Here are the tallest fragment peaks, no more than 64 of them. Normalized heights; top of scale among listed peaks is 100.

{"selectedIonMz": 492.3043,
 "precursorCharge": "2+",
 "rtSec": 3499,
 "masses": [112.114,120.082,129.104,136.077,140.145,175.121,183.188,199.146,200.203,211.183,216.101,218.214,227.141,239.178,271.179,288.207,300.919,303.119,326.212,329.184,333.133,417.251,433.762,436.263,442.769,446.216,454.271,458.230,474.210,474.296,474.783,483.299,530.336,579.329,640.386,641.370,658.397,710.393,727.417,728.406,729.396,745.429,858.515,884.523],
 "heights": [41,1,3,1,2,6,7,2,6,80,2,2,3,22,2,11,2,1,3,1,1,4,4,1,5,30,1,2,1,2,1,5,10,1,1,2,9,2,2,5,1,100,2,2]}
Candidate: (+26.02)-VLSQLELR [more likely than not]
Marked peaks: 745.43 -> y6, 211.18 -> a2, 239.18 -> b2, 288.21 -> y2, 530.34 -> y4, 658.40 -> y5, 175.12 -> y1, 483.30 -> parent-H2O++, 728.41 -> y6-NH3, 417.25 -> y3, 326.21 -> b3, 216.10 -> int. SQ, 641.37 -> y5-NH3, 858.52 -> y7, 727.42 -> y6-H2O, 271.18 -> y2-NH3, 458.23 -> int. SQLE, 436.26 -> b4-H2O, 454.27 -> b4, 329.18 -> int. LSQ, 640.39 -> y5-H2O

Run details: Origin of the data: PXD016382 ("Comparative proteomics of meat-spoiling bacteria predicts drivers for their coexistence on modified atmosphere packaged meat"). Experimental condition: material: bacterial cells; medium: meat simulation medium; time: exponential growth phase. Digest: trypsin. Instrument used: Q Exactive HF-X. Fragmentation used: HCD.